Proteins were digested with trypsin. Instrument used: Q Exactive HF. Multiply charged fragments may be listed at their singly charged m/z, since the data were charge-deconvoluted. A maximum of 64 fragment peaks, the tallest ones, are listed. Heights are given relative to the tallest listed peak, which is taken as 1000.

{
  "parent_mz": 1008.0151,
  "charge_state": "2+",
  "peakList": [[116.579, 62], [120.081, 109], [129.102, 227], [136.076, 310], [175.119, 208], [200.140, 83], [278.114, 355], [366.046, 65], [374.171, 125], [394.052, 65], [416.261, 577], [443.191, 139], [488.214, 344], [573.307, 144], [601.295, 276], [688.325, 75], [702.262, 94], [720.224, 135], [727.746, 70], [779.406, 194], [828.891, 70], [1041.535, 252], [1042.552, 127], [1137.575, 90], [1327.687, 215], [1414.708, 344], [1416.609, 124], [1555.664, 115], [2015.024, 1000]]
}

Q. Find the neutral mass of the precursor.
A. 2014.016 Da, where the mass equals 2 times (m/z − 1.00728).

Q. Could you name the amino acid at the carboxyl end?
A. Arginine, R.

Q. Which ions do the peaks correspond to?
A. 175.12: y1 +R, 416.26: y4 +GLA, 779.41: y7 +TFD, 1041.54: y9 +YV, 1327.69: y12 +GTK, 1414.71: y13 +S, 374.17: b3 +[-17.0265]-QVY, 488.21: b4 +N, 601.30: b5 +I, 688.33: b6 +S, 1137.58: b10, 828.89: b15++, 2015.02: parent, 278.11: internal-YN, 120.08: imm F, 136.08: imm Y

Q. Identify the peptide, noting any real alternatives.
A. [-17.0265]-QVYNISGTKYVTFDGLAR (0.99)